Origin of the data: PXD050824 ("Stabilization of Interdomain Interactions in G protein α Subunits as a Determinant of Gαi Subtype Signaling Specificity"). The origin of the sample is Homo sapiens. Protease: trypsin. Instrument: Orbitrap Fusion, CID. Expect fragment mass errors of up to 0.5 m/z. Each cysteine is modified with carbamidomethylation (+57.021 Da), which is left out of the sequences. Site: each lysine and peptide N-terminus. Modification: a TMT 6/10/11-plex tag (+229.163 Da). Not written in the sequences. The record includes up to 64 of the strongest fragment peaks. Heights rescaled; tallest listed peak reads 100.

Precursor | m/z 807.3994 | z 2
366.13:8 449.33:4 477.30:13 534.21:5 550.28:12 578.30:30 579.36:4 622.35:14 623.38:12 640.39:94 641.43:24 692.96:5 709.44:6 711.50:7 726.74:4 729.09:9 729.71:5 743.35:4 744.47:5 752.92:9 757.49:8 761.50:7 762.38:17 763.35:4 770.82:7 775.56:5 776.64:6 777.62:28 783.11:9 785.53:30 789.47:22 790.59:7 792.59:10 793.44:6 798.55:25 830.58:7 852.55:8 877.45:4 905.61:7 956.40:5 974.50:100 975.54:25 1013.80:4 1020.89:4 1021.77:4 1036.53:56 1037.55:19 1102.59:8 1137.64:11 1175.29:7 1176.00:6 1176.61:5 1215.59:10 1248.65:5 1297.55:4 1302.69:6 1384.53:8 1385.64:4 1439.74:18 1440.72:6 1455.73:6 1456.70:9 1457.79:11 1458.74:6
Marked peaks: y5 640.39, y7 852.55, y9 1036.53, y10 1137.64, y11 1297.55, b2 477.30, b3 578.30, b5 762.38, b7 974.50, b8 1102.59, b9 1215.59, b10 1302.69, b11 1439.74, y5-18 622.35, b5-18 744.47, b7-18 956.40, a2 449.33, a3 550.28, prec-18^2 798.55, b3 isotope 579.36, y5 isotope 641.43, b5 isotope 763.35, b7 isotope 975.54, y9 isotope 1037.55, b11 isotope 1440.72
Proposed peptides:
- SCTPSPDQISHR, 0.99
Modifications: only the fixed ones; Calculated monoisotopic mass: 1612.7830 Da; Mass error: +0.7 ppm; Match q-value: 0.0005; Taxon: Homo sapiens; Observed mass: 1612.784 Da